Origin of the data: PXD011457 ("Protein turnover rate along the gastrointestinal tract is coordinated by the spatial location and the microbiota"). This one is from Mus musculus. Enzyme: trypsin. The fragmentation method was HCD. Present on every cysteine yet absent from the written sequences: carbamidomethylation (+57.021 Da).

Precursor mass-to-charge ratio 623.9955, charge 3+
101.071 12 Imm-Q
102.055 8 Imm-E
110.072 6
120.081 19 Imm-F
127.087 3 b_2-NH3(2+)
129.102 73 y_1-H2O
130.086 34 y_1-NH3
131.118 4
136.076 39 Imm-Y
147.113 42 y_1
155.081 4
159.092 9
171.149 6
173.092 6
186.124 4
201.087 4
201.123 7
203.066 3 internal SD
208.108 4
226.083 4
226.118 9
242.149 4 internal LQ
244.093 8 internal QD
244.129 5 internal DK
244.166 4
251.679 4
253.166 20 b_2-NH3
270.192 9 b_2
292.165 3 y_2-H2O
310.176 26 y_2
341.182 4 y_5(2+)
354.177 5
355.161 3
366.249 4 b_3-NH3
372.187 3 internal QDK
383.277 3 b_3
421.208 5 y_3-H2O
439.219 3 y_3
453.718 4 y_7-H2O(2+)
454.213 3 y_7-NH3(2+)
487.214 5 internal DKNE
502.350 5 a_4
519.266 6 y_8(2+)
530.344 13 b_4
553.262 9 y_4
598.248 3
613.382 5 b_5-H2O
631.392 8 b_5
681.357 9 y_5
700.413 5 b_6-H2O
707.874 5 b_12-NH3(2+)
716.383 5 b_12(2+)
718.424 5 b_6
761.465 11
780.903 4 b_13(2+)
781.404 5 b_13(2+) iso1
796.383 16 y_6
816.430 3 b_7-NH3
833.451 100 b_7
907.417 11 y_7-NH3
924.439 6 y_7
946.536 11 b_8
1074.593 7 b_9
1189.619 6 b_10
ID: IRLFTSDLQDKNEYK
Posterior probability: 0.99
Competing matches: none in contention
Modifications: none
Elemental formula: C83H132N22O27
Monoisotopic mass: 1868.9632 Da
Precursor mass error: +0.8 ppm
Backbone bonds with an ion: 13 of 14
Source protein: Nucleoporin Nup37 (Nup37, Q9CWU9)
Residues: 104-118
Precursor neutral mass: 1868.965 Da
Order not fixed by the main ion series: I1-R2